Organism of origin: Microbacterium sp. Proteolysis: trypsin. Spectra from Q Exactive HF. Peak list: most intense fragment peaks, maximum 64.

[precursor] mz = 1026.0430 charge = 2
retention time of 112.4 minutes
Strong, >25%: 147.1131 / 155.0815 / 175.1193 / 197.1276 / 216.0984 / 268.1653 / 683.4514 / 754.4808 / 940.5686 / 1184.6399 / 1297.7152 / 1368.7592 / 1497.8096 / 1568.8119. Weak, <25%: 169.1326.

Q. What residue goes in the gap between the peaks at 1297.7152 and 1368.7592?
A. They sit 71.0440 apart, and that matches alanine (A) (residue mass 71.0371).

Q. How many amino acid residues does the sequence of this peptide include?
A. Residues: 19.

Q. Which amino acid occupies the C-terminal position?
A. Lysine (K).

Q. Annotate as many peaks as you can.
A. 147.1131 = y1; 155.0815 = int. PG; 169.1326 = int. PV-CO; 197.1276 = int. PV; 216.0984 = b2; 268.1653 = int. PGL; 683.4514 = y6; 754.4808 = y7; 940.5686 = y8; 1184.6399 = y10; 1297.7152 = y11; 1368.7592 = y12; 1497.8096 = y13; 1568.8119 = y14

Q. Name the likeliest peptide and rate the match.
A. TNPGLAEALEDWAPVVQIK
Est. probability: 0.99
Competing matches: none

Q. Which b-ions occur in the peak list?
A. b2.

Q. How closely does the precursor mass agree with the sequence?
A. The calculated m/z equals 1026.0440; accordingly, the error equals -1.0 ppm.

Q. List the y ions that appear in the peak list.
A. y1, y6, y7, y8, y10, y11, y12, y13 and y14.

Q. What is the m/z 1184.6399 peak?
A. What appears at m/z 1184.6399 is y10, namely the last 10 residues (EDWAPVVQIK), charge 1+.